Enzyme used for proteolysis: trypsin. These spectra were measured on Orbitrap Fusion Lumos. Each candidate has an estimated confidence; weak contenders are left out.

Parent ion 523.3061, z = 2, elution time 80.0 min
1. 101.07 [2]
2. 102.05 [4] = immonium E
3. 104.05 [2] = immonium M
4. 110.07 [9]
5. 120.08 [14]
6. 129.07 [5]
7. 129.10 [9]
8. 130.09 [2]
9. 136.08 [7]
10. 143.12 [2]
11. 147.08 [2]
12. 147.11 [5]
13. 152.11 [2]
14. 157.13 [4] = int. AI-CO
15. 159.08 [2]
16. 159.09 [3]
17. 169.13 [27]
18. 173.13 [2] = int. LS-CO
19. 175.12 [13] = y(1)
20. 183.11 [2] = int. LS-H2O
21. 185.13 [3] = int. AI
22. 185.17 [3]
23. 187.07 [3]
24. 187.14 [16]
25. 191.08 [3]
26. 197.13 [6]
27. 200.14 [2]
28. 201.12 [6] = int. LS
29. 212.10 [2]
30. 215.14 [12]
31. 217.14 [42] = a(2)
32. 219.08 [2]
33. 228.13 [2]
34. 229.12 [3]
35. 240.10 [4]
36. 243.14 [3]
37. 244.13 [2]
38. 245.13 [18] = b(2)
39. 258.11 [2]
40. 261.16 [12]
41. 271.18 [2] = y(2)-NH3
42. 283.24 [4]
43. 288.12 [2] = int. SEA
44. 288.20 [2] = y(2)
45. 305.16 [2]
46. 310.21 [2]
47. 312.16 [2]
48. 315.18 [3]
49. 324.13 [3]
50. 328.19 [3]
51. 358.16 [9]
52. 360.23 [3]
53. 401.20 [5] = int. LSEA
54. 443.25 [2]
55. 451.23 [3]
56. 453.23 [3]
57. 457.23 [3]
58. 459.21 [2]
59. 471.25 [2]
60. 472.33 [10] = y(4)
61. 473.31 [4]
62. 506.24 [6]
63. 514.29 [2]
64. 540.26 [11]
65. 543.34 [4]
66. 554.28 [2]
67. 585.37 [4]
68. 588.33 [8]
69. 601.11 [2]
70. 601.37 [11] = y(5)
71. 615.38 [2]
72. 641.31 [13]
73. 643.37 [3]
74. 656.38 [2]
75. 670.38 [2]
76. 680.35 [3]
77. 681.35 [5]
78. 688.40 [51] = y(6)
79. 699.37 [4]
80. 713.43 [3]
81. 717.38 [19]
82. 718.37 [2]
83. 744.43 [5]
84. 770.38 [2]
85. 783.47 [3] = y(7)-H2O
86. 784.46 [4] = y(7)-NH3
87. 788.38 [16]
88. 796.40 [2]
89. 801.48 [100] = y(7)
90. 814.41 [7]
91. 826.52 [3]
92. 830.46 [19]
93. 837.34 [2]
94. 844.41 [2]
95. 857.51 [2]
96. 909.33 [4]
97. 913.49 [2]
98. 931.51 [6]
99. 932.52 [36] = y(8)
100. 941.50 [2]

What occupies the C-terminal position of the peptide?
Residue: arginine (R).

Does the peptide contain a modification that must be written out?
No.

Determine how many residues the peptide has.
9 residues long.

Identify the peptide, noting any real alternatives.
* IMLSEAILR [99%]

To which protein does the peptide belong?
Cytidyltransferase-like domain-containing protein (g.19888, A0A1B6GVX8, Cuerna arida), residues 172 to 180.